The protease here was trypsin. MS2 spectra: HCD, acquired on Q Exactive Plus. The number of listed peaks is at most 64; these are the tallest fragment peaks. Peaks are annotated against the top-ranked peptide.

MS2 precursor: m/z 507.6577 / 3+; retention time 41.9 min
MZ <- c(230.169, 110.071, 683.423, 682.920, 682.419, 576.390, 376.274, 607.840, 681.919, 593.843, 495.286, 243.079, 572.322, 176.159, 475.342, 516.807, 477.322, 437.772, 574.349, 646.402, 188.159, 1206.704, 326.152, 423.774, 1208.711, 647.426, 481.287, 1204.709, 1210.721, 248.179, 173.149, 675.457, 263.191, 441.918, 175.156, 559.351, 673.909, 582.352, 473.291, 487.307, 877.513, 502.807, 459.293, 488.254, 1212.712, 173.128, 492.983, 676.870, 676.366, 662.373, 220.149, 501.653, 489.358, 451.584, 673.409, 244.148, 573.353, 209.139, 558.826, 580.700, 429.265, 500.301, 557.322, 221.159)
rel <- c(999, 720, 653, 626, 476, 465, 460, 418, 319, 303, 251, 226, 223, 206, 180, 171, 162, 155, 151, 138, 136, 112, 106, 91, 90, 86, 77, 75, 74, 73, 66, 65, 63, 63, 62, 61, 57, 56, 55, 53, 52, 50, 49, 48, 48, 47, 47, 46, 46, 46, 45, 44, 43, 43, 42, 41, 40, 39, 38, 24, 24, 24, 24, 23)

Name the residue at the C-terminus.
Lysine, i.e. K.

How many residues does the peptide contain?
A total of 8 residues.

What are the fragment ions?
376.274 [y1 +K(tmt)]; 489.358 [y2 +I]; 576.390 [y3 +S]; 647.426 [y4 +A]; 877.513 [y6 +TE]; 437.772 [b4++]; 473.291 [b5++ +A]; 516.807 [b6++ +S]; 573.353 [b7++ +I]; 501.653 [precursor-H2O+++]; 230.169 [cleaved tag]

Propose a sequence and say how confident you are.
(tmt)-GK(tmt)TEASIK(tmt)
Posterior probability: 98%

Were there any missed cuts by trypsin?
n = 1; after K2.

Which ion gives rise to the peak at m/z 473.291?
m/z 473.291 is due to b5++, that is, the first 5 residues (GKTEA), charge 2+.

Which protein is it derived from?
Protein Niban 1 (Niban1, Q3UW53), residues 19 to 26.